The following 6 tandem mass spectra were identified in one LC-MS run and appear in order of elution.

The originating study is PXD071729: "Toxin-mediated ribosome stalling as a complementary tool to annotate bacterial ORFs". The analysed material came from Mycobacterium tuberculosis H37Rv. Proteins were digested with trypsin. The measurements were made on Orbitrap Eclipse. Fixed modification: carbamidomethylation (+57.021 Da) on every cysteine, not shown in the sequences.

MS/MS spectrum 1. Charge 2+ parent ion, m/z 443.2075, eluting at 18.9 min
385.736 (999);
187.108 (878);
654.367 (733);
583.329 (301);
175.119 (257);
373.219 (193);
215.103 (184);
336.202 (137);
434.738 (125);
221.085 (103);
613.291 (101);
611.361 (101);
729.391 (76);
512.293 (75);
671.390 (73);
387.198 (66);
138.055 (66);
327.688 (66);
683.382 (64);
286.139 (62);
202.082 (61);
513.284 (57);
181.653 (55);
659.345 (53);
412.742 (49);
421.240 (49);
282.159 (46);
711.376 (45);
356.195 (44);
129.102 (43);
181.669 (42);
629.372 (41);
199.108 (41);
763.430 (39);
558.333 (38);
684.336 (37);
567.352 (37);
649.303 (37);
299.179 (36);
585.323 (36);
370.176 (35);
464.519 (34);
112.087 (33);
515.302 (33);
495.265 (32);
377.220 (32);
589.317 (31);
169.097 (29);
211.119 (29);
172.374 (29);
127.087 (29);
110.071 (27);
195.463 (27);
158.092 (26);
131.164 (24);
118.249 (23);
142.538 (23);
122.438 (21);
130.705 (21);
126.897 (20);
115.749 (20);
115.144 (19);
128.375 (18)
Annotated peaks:
175.119	y1 +R
387.198	y3 +PD
613.291	y5 +PE
684.336	y6 +A
202.082	b2 +SN
370.176	b4 +AP
158.092	y1-NH3
112.087	immonium R-NH3
ID: SNAPEPDR (90%)
Chemical formula: C35H56N12O15 | Explained intensity: 10% | Cleavages seen: 5 of 7 | From protein: Probable conserved membrane protein (Rv0361, O06311)

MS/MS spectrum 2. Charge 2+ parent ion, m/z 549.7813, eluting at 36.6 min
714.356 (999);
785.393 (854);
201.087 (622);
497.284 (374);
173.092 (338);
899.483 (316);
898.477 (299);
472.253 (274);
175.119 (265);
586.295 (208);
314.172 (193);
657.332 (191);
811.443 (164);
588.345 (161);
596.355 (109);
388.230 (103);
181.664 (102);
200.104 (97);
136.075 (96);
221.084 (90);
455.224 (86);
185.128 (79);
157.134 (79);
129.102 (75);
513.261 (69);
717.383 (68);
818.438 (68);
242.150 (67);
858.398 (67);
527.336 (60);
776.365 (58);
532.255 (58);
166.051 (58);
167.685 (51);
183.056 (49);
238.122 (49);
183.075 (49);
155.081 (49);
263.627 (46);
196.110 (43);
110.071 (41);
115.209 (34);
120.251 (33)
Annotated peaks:
175.119	y1 +R
472.253	y4 +PAE
586.295	y5 +N
657.332	y6 +A
714.356	y7 +G
785.393	y8 +A
898.477	y9 +L
201.087	b2 +AE
314.172	b3 +L
455.224	y4-NH3
183.075	b2-H2O
173.092	a2
157.134	int. LA-CO
185.128	int. LA
200.104	int. AGA
242.150	int. LAG
899.483	y9+i
ID: AELAGANPAER (99%)
Chemical formula: C45H75N15O17 | Explained intensity: 70% | Cleavages seen: 7 of 10 | From protein: Type II NADH:quinone oxidoreductase Ndh (ndh, P95160)

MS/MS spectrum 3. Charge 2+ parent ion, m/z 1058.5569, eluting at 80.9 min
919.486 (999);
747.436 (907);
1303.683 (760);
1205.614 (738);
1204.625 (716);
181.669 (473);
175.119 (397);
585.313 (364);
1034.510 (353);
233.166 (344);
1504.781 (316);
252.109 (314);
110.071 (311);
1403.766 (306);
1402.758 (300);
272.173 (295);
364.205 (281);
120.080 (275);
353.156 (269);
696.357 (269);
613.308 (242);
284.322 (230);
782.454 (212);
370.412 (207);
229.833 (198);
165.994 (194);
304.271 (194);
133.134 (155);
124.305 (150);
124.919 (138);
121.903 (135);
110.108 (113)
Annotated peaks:
175.119	y1 +R
747.436	y7
919.486	y9 +GD
1034.510	y10 +D
1204.625	y12 +AV
1303.683	y13 +V
1402.758	y14 +V
613.308	b5
233.166	a2
585.313	a5
252.109	int. NH
353.156	int. TNH
110.071	immonium H
120.080	immonium F
1403.766	y14+i
ID: FLTNHTVVAVDGDTTVTGLR (90%)
Chemical formula: C92H150N26O31 | Explained intensity: 61% | Cleavages seen: 8 of 19 | From protein: Thioredoxin reductase (trxB, P9WHH1)

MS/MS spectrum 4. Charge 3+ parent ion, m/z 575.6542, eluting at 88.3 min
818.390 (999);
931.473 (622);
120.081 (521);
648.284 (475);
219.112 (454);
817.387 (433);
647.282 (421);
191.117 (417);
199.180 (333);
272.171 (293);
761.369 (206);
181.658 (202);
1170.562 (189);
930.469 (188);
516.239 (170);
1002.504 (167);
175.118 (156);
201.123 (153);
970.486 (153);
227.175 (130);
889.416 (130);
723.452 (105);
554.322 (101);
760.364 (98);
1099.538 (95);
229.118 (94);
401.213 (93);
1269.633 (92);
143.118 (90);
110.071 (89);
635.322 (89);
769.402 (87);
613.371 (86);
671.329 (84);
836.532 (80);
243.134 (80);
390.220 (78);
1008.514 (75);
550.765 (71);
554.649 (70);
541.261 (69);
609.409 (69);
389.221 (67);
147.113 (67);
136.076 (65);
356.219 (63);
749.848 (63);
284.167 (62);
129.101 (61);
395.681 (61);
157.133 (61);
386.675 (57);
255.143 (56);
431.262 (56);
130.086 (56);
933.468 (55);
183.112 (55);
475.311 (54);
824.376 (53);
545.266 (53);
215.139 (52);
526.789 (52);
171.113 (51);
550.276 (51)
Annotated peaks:
147.113	y1 +K
284.167	y2 +H
609.409	y5 +LLV
723.452	y6 +N
836.532	y7 +L
395.681	b7^2
889.416	b8 +V
1002.504	b9 +L
129.101	y1-H2O
130.086	y1-NH3
386.675	b7-H2O^2
554.322	prec-CH4SO^3
110.071	immonium H
ID: M(+15.99)GNDRVTVLNLLVHK (90%)
Chemical formula: C74H129N23O22S | Explained intensity: 11% | Cleavages seen: 6 of 14 | From protein: Large ribosomal subunit protein uL3 (rplC, P9WH87)
Probably mixed in: FALGIMDEPR (2+, m/z 574.79): y1 175.118, b2 219.112, y2 272.171, b4 389.221, y3 401.213, y4 516.239, y5 647.282, y6 760.364, y7 817.387, y8 930.469

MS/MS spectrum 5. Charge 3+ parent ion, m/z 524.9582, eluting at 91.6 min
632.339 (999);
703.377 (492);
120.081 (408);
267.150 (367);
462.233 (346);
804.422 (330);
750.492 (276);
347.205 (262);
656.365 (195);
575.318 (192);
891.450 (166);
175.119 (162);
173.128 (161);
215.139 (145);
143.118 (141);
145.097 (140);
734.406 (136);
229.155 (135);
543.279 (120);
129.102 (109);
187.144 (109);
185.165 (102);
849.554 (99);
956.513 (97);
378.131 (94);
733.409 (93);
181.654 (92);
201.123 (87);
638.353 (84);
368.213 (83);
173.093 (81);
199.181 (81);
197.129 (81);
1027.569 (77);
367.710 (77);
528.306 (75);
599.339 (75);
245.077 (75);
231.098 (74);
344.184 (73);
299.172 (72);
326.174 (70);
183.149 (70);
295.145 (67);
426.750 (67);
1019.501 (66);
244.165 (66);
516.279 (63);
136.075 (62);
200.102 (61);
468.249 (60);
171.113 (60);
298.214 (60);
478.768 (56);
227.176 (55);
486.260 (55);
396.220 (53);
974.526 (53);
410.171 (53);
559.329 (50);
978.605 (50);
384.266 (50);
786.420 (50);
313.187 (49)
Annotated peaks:
175.119	y1 +R
347.205	y3 +TA
462.233	y4 +D
575.318	y5 +L
632.339	y6 +G
703.377	y7 +A
804.422	y8 +T
974.526	y10 +GL
215.139	b2 +IT
344.184	b3 +E
528.306	b5 +LA
599.339	b6 +A
656.365	b7 +G
786.420	y8-H2O
956.513	y10-H2O
478.768	y10-H2O^2
1027.569	y11-H2O
197.129	b2-H2O
326.174	b3-H2O
638.353	b7-H2O
187.144	a2
143.118	int. GL-CO
145.097	int. TA-CO
171.113	int. GL
173.093	int. TA
200.102	int. AAG
231.098	int. TE
313.187	int. LAAG
ID: ITELAAGLTAGLDTAR (99%)
Chemical formula: C67H117N19O24 | Explained intensity: 55% | Cleavages seen: 12 of 15 | From protein: Adenosylmethionine-8-amino-7-oxononanoate aminotransferase (bioA, P9WQ81)

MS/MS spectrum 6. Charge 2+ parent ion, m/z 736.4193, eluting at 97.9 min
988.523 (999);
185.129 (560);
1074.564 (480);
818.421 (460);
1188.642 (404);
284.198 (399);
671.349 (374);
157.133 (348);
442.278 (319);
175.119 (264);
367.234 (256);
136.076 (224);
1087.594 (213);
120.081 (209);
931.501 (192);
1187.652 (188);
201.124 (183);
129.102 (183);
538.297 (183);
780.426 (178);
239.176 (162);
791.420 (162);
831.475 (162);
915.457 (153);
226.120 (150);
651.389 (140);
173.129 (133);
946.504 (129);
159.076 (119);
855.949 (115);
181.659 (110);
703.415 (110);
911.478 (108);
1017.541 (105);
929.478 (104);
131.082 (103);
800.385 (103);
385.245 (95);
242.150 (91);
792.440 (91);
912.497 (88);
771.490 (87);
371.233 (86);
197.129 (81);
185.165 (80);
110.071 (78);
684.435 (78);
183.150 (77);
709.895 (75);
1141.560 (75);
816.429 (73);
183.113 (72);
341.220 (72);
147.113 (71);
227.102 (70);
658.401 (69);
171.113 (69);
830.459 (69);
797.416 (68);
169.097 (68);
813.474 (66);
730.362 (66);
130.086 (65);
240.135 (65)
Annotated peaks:
175.119	y1 +R
442.278	y4 +APV
671.349	y7 +GGD
818.421	y8 +F
931.501	y9 +L
988.523	y10 +G
1087.594	y11 +V
1188.642	y12 +T
185.129	b2 +AL
284.198	b3 +V
385.245	b4 +T
367.234	b4-H2O
157.133	a2
169.097	int. AP
171.113	int. GL
173.129	int. VT-CO
183.113	int. VT-H2O
197.129	int. PV
201.124	int. VT
120.081	immonium F
ID: ALVTVGLFGGDAPVR (99%)
Chemical formula: C67H110N18O19 | Explained intensity: 53% | Cleavages seen: 9 of 14 | From protein: Probable acyl-CoA dehydrogenase FadE22 (fadE22, I6X654)
Probably mixed in: IAVIGADGAAQLLMK (2+, m/z 735.92): y1 147.113, y6 703.415, y8 831.475, y9 946.504, y10 1017.541, y11 1074.564, y12 1187.652